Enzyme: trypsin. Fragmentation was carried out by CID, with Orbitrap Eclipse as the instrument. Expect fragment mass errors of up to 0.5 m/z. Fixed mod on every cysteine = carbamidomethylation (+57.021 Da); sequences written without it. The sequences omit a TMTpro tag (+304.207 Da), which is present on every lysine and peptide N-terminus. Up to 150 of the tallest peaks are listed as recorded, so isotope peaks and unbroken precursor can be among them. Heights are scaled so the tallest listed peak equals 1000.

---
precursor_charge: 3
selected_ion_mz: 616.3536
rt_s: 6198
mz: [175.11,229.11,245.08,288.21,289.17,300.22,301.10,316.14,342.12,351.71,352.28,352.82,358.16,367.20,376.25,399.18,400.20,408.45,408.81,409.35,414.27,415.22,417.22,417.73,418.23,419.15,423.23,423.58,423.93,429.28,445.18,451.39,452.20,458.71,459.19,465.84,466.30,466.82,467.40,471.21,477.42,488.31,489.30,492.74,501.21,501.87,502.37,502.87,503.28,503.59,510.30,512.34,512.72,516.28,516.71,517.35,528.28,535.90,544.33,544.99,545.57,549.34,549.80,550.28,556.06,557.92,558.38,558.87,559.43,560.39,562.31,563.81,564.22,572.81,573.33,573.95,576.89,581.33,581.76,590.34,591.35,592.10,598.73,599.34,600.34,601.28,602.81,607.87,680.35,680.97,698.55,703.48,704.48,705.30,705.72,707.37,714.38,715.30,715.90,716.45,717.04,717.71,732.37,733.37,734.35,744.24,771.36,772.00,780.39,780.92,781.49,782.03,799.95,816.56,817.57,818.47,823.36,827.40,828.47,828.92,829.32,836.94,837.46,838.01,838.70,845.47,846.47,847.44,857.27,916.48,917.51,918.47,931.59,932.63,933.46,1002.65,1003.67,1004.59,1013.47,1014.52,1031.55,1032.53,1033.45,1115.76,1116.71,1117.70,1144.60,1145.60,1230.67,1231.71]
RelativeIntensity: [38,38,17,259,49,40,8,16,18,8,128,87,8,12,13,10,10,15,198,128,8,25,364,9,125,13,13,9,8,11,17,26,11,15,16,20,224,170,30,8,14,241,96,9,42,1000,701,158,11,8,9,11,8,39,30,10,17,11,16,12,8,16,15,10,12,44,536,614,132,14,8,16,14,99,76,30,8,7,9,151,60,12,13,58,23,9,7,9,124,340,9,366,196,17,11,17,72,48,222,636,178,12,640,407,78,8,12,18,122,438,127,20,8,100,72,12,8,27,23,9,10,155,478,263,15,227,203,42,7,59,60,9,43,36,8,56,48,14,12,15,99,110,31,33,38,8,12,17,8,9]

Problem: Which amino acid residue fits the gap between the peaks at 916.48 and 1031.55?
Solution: The step is 115.07; aspartate (D) has residue mass 115.03 and matches it.

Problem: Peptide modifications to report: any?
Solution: No reportable modification.

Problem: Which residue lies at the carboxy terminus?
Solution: R, that is, arginine.

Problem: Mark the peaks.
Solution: 175.11 -> y1; 288.21 -> y2; 417.22 -> y3; 488.31 -> y4; 732.37 -> y6; 845.47 -> y7; 916.48 -> y8; 1031.55 -> y9; 516.28 -> y9^2+; 572.81 -> y10^2+; 590.34 -> b3; 703.48 -> b4; 352.28 -> b4^2+; 816.56 -> b5; 408.81 -> b5^2+; 931.59 -> b6; 466.30 -> b6^2+; 1002.65 -> b7; 501.87 -> b7^2+; 1115.76 -> b8; 558.38 -> b8^2+; 680.35 -> b10^2+; 715.90 -> b11^2+; 780.92 -> b12^2+; 837.46 -> b13^2+; 599.34 -> y5-H2O; 714.38 -> y6-H2O; 827.40 -> y7-H2O; 489.30 -> y4 iso1; 591.35 -> b3 iso1; 704.48 -> b4 iso1

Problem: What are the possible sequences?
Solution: ATLIIDALDEAEIR, secure

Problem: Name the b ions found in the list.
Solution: b3, b4, b5, b6, b7, b8, b10, b11, b12 and b13.

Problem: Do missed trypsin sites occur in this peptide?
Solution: It has none.